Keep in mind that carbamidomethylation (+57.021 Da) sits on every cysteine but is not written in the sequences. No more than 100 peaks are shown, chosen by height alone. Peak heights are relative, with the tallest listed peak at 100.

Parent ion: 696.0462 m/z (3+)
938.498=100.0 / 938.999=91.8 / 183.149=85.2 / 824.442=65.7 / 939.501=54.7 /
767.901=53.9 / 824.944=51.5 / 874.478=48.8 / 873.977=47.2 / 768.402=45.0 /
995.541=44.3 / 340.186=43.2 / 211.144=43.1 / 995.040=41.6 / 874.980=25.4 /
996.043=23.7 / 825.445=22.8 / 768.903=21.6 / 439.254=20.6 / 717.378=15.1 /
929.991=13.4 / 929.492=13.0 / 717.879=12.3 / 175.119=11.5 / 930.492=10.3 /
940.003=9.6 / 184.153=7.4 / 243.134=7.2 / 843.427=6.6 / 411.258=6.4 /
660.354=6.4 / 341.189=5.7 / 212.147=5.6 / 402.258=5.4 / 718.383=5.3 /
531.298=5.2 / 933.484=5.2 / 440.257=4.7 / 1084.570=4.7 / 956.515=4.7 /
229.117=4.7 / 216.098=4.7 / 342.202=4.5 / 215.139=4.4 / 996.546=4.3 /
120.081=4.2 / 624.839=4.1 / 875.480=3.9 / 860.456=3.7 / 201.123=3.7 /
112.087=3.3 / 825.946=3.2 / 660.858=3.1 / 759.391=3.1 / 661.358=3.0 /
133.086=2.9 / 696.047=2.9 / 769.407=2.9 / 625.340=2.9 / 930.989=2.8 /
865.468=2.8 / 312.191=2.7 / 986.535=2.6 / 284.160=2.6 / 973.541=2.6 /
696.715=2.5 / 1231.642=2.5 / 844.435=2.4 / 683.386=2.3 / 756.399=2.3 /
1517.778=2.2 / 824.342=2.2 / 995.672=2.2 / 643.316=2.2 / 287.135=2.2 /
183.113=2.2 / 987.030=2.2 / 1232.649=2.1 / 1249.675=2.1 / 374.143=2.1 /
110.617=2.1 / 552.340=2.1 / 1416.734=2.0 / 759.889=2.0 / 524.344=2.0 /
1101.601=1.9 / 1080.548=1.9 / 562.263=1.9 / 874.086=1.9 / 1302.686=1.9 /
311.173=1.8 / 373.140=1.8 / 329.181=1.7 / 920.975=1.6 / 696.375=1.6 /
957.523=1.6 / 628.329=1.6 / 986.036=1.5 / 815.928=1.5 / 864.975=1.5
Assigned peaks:
* 112.087 = Imm-R-NH3
* 120.081 = Imm-F
* 175.119 = y1
* 183.113 = internal IS-H2O
* 183.149 = a2
* 184.153 = a2 iso1
* 201.123 = internal IS
* 211.144 = b2
* 212.147 = b2 iso1
* 215.139 = internal IT
* 216.098 = internal TN
* 229.117 = internal EV
* 243.134 = internal LE
* 287.135 = internal TNA
* 311.173 = internal ITN-H2O
* 312.191 = a3
* 329.181 = internal ITN
* 340.186 = b3
* 341.189 = b3 iso1
* 342.202 = internal LEV
* 402.258 = y3
* 411.258 = a4
* 439.254 = b4
* 440.257 = b4 iso1
* 524.344 = a5
* 531.298 = y4
* 552.340 = b5
* 624.839 = y10^2+
* 625.340 = y10^2+ iso1
* 643.316 = y5-NH3
* 696.047 = prec^3+
* 696.375 = prec^3+ iso1
* 696.715 = prec^3+ iso2
* 717.378 = y12^2+
* 717.879 = y12^2+ iso1
* 718.383 = y12^2+ iso2
* 756.399 = y6-NH3
* 759.391 = y13-NH3^2+
* 759.889 = y13-NH3^2+ iso1
* 767.901 = y13^2+
* 768.402 = y13^2+ iso1
* 768.903 = y13^2+ iso2
* 769.407 = y13^2+ iso3
* 815.928 = y14-NH3^2+
* 824.442 = y14^2+
* 824.944 = y14^2+ iso1
* 825.445 = y14^2+ iso2
* 825.946 = y14^2+ iso3
* 843.427 = y7-NH3
* 844.435 = y7-NH3 iso1
* 860.456 = y7
* 864.975 = y15-H2O^2+
* 865.468 = y15-NH3^2+
* 873.977 = y15^2+
* 874.478 = y15^2+ iso1
* 874.980 = y15^2+ iso2
* 875.480 = y15^2+ iso3
* 929.492 = y16-H2O^2+
* 929.991 = y16-H2O^2+ iso1
* 930.492 = y16-H2O^2+ iso2
* 930.989 = y16-H2O^2+ iso3
* 938.498 = y16^2+
* 938.999 = y16^2+ iso1
* 939.501 = y16^2+ iso2
* 940.003 = y16^2+ iso3
* 956.515 = b17^2+
* 973.541 = y8
* 986.036 = y17-H2O^2+
* 986.535 = y17-NH3^2+
* 987.030 = y17-NH3^2+ iso1
* 995.040 = y17^2+
* 995.541 = y17^2+ iso1
* 996.043 = y17^2+ iso2
* 996.546 = y17^2+ iso3
* 1084.570 = y9-NH3
* 1101.601 = y9
* 1231.642 = y10-NH3
* 1232.649 = y10-NH3 iso1
* 1302.686 = y11-NH3
* 1517.778 = y13-NH3
Assignment: PLEVITNAFQISLEEARR, 0.50; else PLEVLTNAFQISLEEARR, 0.50
Mass alone cannot separate the I and L versions.

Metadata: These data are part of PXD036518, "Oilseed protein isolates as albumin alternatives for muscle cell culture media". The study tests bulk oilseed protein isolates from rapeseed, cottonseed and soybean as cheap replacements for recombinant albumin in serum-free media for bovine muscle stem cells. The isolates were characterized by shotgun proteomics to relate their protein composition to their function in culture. Recorded for this sample: organism: Brassica napus; material: rapeseed protein isolate; extract: alkaline extraction, acid precipitation, soluble at pH 7.2, ultrafiltration 3 kDa. Peptides were generated by digestion with trypsin. The peptide ions were fragmented by HCD; the mass spectrometer was Orbitrap Exploris 480.